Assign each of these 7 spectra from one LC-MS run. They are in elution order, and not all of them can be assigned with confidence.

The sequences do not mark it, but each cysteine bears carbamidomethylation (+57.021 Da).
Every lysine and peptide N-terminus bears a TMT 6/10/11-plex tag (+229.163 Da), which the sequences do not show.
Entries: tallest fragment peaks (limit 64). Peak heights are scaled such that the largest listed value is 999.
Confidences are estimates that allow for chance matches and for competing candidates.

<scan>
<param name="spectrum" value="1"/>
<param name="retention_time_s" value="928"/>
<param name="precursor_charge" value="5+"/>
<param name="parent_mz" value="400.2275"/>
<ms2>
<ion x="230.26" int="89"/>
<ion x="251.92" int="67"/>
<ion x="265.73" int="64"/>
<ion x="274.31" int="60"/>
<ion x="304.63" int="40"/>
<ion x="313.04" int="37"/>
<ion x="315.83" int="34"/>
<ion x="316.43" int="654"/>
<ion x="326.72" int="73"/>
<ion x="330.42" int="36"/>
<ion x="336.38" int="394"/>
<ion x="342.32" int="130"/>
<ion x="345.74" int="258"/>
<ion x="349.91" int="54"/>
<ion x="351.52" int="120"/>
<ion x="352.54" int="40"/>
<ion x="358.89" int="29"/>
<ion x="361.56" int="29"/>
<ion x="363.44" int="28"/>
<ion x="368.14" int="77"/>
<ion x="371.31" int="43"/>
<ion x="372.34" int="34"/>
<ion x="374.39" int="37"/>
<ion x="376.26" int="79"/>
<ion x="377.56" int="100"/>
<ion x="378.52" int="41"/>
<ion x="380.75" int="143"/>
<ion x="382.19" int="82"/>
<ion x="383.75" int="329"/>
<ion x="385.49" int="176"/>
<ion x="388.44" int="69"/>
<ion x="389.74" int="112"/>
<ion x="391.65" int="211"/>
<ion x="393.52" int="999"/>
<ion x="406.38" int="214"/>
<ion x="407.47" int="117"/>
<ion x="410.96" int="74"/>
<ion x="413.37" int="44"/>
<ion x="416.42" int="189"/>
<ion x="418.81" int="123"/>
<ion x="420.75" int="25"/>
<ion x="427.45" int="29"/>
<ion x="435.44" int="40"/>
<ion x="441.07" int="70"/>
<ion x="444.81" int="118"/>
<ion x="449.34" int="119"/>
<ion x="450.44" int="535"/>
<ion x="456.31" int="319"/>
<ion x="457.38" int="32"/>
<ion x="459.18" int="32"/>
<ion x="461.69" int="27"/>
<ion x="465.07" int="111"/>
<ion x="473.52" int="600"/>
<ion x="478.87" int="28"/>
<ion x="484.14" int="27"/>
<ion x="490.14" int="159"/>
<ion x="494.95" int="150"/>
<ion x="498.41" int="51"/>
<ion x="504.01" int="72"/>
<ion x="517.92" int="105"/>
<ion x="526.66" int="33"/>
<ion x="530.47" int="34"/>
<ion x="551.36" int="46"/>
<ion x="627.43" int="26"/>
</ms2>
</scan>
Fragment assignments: 316.43 b3 2+ or y3 2+ | 473.52 y6 2+ | 456.31 y10 3+ or b10 3+ | 416.42 y5 2+ | 490.14 y11 3+ | 380.75 y4 2+ or y8 3+ | 418.81 y9 3+ | 449.34 b6-H2O 2+ | 389.74 b8 3+ | 517.92 b7-H2O 2+ | 376.26 y1
Sequence: YHTINGHNAEVRK
Assignment confidence: very low, 35%
Other contenders: anything else [medium, 65%]
Observed mass: 1996.101 Da

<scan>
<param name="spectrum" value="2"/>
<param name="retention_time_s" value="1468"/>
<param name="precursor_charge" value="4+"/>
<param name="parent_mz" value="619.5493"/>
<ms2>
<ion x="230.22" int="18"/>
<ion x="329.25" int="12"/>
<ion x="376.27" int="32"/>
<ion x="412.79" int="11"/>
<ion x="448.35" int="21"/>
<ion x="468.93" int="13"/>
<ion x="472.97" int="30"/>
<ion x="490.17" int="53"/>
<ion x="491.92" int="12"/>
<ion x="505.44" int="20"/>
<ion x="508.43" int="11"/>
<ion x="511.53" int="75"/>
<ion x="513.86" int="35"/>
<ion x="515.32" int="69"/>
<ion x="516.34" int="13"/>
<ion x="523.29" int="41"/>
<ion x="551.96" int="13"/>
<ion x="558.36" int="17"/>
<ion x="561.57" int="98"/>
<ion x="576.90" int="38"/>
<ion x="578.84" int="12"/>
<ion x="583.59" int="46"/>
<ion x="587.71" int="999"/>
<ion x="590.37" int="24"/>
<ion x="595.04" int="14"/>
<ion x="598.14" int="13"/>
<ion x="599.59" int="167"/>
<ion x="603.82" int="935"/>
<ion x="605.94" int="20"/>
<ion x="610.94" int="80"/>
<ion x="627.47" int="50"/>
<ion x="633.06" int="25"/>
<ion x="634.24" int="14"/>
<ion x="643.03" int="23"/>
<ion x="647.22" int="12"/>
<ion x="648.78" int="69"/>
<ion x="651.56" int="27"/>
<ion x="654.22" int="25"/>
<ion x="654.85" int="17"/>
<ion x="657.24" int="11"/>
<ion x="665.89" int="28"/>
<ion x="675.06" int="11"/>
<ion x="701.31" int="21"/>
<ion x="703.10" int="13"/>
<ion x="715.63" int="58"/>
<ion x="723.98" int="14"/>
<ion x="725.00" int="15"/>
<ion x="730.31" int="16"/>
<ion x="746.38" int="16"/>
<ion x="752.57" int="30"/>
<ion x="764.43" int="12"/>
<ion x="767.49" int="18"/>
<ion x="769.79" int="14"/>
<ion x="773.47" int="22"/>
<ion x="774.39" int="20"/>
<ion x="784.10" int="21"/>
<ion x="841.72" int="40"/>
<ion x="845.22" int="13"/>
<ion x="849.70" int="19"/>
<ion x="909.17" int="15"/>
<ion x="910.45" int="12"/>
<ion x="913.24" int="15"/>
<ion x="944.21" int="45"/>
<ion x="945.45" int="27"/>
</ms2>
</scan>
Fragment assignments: 587.71 y9 2+ | 561.57 b10 3+ | 515.32 b3 | 715.63 b8 2+ | 841.72 b10 2+ | 651.56 b7 2+ | 590.37 y4 | 784.10 b9 2+ | 516.34 b3 isotope
Sequence: IGDQWDKQHDM(ox)GHMM(ox)R
Assignment confidence: low, 45%
Other contenders: IGDQWDKQHDM(ox)GHM(ox)MR [low, 45%]; IGDQWDKQHDMGHM(ox)M(ox)R [very low, 5%]
The doubt is over which residue is modified.
Observed mass: 2474.168 Da

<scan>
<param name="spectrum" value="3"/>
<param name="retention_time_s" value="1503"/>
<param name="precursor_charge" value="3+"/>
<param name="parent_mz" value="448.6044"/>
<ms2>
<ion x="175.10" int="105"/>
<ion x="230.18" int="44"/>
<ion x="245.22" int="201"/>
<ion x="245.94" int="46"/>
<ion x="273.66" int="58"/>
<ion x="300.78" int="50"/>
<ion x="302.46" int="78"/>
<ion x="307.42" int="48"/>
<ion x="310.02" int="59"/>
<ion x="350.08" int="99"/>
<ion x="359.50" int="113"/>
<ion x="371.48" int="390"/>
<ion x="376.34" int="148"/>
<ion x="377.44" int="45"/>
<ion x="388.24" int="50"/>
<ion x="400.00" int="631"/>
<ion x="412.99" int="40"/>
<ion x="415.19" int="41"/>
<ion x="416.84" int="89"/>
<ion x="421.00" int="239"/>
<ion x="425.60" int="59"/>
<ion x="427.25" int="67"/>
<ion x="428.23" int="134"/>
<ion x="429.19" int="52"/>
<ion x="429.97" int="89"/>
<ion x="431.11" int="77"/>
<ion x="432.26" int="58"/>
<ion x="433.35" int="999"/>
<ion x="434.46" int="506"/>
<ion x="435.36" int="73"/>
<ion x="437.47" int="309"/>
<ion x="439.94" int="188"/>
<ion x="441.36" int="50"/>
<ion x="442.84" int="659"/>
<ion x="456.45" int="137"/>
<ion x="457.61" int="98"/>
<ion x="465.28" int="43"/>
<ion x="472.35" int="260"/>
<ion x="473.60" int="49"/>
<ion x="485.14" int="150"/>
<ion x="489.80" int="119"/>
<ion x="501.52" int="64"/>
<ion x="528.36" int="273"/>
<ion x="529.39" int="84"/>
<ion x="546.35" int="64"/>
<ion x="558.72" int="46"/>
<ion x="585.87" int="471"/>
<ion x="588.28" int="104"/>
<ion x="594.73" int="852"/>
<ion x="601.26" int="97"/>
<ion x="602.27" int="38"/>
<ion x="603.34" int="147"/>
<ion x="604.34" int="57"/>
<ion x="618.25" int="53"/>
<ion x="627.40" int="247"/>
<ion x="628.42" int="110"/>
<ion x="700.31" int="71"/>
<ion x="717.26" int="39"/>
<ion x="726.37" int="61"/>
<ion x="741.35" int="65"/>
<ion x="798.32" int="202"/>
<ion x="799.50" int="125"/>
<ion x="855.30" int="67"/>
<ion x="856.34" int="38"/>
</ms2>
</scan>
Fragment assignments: 442.84 precursor-H2O 3+ | 528.36 b3 | 472.35 y4-NH3 | 627.40 b4 | 245.22 y4 2+ | 428.23 b6 2+ | 359.50 y6 2+ | 628.42 b4 isotope | 175.10 y1 | 601.26 y5-NH3 | 529.39 b3 isotope | 501.52 y9 2+ | 726.37 b5 | 618.25 y5 | 388.24 y3 | 717.26 y6 | 602.27 y5-NH3 isotope
Sequence: INAVVETGRR
Assignment confidence: fairly high, 85%
Other contenders: anything else [very low, 15%]
Molecular formula: C54[13C]4H103N18[15N]O17 | Explained intensity: 26% | Observed mass: 1342.791 Da

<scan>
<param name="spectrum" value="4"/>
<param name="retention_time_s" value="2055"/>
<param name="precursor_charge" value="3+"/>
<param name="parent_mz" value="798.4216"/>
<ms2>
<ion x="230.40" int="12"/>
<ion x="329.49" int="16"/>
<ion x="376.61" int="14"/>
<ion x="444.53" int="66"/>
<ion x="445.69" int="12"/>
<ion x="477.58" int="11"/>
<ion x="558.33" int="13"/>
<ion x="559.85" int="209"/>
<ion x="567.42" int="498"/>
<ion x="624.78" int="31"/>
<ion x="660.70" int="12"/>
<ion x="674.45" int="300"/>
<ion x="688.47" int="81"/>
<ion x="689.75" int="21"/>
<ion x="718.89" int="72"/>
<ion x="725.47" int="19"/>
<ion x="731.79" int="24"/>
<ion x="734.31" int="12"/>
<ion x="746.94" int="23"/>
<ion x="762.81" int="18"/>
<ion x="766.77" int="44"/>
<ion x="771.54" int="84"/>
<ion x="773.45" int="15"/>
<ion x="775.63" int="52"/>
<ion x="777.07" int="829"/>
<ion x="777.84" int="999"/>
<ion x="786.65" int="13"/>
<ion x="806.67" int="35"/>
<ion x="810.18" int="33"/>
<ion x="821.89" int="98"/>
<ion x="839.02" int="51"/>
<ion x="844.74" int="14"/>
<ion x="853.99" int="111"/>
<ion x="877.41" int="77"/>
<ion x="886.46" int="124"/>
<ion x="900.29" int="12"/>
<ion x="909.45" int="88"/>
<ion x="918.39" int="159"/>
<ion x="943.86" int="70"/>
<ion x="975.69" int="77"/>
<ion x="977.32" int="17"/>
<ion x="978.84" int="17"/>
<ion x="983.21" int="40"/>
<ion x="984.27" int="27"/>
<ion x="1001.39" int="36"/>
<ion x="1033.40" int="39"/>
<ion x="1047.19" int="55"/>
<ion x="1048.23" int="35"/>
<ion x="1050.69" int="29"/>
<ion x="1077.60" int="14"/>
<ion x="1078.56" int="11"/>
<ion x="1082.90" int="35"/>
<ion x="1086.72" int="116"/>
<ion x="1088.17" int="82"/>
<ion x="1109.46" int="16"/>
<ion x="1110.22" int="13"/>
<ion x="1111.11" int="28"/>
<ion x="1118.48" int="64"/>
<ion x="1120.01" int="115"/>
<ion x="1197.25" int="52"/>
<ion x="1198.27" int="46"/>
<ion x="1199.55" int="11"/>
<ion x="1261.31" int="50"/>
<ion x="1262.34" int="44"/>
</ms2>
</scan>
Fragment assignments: 918.39 y13 2+ | 909.45 y13-H2O 2+ or y13-NH3 2+ | 688.47 b4 | 975.69 y14 2+ | 444.53 b2 | 775.63 y6 | 1033.40 y15 2+ | 810.18 b10 2+ | 624.78 y8 2+ | 731.79 y10 2+ | 445.69 b2 isotope
Sequence: VDDEPM(ox)DVDKGPGSTK
Assignment confidence: fairly high, 90%
Other contenders: -
Molecular formula: C93[13C]12H172N21[15N]3O36S | Explained intensity: 12% | Observed mass: 2392.243 Da

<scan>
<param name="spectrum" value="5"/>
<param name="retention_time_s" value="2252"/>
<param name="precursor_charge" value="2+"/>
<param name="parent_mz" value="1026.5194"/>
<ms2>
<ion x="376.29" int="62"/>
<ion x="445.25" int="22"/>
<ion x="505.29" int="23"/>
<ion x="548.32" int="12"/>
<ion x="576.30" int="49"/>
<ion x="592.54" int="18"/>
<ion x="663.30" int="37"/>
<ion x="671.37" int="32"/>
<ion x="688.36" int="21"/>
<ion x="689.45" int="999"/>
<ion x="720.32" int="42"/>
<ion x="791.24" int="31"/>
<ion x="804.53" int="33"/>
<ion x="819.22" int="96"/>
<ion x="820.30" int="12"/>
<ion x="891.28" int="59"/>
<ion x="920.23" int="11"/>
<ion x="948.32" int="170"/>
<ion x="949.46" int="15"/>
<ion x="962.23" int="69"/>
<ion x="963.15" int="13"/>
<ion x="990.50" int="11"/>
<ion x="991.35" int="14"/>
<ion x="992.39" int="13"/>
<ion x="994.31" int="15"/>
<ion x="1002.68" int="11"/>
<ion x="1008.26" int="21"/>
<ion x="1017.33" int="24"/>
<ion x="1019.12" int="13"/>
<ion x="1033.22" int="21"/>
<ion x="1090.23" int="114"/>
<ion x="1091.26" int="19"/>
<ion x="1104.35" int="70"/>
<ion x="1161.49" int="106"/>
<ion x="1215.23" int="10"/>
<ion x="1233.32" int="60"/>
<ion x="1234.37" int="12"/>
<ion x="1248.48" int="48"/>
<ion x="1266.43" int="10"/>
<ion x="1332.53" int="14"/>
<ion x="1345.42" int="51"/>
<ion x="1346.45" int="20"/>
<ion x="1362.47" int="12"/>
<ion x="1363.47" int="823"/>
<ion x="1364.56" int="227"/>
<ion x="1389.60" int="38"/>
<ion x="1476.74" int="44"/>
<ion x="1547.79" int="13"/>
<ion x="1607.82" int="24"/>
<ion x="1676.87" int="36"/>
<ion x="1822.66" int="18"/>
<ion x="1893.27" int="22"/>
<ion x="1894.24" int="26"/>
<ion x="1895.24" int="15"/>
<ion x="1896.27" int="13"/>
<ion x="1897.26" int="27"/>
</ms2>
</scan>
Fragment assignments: 689.45 y4 | 1363.47 b12 | 1364.56 b12 isotope | 948.32 b7 | 1090.23 b9 | 1161.49 b10 | 819.22 b6 | 1104.35 y9 | 962.23 y7 | 376.29 y1 | 1233.32 y10 | 891.28 y6 | 1345.42 b12-H2O | 576.30 b3 | 1248.48 b11 | 1476.74 y13 | 720.32 b5 | 1389.60 y12 | 663.30 b4 | 1676.87 b15 | 671.37 y4-H2O | 791.24 a6 | 1607.82 y14 | 1017.33 precursor-H2O 2+ | 505.29 y2 | 445.25 b2 | 1091.26 b9 isotope | 949.46 b7 isotope | 963.15 y7 isotope | 820.30 b6 isotope | 1234.37 y10 isotope
Sequence: SQMSGVEAAASDPSEK
Assignment confidence: high, 99%
Other contenders: -
Molecular formula: C79[13C]8H144N20[15N]2O32S | Explained intensity: 89% | Observed mass: 2051.024 Da

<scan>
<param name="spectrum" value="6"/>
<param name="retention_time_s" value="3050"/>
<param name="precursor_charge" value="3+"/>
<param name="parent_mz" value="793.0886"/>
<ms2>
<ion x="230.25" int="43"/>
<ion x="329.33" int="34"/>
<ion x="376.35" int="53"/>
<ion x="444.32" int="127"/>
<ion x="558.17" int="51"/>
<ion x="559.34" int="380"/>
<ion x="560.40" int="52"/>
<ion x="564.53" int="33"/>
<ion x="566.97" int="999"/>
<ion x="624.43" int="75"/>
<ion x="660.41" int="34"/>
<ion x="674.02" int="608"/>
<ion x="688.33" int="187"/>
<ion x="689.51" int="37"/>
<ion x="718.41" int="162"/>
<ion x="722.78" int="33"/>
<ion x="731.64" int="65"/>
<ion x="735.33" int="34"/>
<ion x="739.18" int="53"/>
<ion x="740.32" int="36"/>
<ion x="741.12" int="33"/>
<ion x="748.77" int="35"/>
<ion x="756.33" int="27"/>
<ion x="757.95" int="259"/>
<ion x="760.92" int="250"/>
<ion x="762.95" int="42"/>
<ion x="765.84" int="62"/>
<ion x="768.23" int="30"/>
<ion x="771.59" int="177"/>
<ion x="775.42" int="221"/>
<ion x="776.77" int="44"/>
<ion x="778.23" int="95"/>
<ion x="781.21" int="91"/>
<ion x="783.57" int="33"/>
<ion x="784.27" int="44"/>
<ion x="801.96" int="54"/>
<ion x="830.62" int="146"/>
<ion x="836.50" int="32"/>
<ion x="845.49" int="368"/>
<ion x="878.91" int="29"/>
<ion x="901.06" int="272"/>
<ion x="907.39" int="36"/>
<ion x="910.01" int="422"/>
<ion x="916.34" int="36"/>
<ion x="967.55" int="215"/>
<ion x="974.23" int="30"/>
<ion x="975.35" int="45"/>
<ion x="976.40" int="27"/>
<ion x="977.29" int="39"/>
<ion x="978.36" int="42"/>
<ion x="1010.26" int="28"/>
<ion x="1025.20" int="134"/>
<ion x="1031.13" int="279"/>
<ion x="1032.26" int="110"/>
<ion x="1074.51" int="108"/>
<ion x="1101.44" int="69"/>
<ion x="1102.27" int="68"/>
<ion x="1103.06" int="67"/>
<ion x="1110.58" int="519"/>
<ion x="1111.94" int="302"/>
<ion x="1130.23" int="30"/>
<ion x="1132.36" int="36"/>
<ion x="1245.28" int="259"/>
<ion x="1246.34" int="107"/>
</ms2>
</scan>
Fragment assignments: 566.97 y7 2+ | 674.02 y9 2+ | 910.01 y13 2+ | 559.34 b3 | 845.49 y12 2+ | 901.06 y13-H2O 2+ | 775.42 y6 | 967.55 y14 2+ | 688.33 b4 | 718.41 y5 | 830.62 b11 2+ | 1025.20 y15 2+ | 444.32 b2 | 624.43 y8 2+ | 731.64 y10 2+ | 801.96 b10 2+ | 376.35 y1 | 560.40 b3 isotope | 689.51 b4 isotope | 907.39 b13 2+ | 916.34 b6 | 329.33 b1 | 564.53 y3 | 878.91 b12 2+
Sequence: VDDEPMDVDKGPGSTK
Assignment confidence: high, 99%
Other contenders: -
Molecular formula: C93[13C]12H172N21[15N]3O35S | Explained intensity: 56% | Observed mass: 2376.244 Da

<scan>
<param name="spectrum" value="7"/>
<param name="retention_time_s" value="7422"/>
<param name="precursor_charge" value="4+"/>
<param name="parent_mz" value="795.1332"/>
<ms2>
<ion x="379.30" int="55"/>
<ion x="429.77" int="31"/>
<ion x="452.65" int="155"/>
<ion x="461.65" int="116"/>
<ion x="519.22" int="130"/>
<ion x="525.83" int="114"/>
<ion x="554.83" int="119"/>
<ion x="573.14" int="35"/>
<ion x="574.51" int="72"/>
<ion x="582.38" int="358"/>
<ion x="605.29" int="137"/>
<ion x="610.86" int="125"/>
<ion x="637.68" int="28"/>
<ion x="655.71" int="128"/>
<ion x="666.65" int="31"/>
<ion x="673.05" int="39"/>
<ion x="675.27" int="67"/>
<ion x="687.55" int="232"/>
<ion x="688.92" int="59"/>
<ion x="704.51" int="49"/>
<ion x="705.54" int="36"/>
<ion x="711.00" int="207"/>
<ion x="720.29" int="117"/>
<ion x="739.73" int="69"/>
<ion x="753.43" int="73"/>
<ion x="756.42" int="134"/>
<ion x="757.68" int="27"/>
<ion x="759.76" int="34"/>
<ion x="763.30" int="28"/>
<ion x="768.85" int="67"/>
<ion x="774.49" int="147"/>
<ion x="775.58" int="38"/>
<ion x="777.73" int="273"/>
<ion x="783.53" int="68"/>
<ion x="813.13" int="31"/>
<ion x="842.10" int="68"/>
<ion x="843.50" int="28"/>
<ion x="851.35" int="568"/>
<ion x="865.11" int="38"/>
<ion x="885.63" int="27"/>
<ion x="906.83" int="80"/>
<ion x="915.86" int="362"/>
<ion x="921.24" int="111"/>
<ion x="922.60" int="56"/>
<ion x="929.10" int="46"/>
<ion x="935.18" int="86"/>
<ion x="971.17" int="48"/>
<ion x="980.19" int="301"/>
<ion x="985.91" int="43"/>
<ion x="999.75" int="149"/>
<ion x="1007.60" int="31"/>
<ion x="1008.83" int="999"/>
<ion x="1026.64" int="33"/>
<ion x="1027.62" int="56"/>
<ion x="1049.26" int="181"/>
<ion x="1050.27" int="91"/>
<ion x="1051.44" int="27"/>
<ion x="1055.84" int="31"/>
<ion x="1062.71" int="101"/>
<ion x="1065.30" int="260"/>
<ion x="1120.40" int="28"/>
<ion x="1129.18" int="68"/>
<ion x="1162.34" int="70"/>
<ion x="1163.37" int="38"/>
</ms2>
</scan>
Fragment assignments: 1008.83 y15 2+ | 851.35 y12 2+ | 915.86 y13 2+ | 980.19 y14 2+ | 777.73 y11 2+ | 1065.30 y16 2+ | 1049.26 b7 | 519.22 y2-NH3 or y6 2+ | 921.24 y5 or b6 | 1050.27 b7 isotope | 935.18 b14 2+ | 1162.34 b8 | 1163.37 b8 isotope
Sequence: NTEISFQLGEEFDETTADDRNCK
Assignment confidence: high, 99%
Other contenders: -
Molecular formula: C128[13C]8H211N33[15N]2O50S | Explained intensity: 47% | Observed mass: 3176.504 Da

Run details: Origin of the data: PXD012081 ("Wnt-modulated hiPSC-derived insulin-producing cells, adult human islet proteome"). The origin of the sample is Homo sapiens. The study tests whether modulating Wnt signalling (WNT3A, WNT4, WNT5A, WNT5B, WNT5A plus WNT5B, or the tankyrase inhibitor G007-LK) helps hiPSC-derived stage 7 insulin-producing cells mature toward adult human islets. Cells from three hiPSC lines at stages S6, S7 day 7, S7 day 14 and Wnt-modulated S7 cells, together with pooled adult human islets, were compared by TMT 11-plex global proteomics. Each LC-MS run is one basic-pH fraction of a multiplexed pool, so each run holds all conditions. Experimental condition: run type: fraction series; material: hiPSC-derived pancreatic endocrine cells and adult pancreatic islets (mixed in TMT pool); extract: basic pH reversed-phase peptide fraction. Proteolysis: trypsin. Instrument: Orbitrap Fusion (fragmentation by CID). Low-resolution MS/MS; allow 0.5 m/z on fragment masses.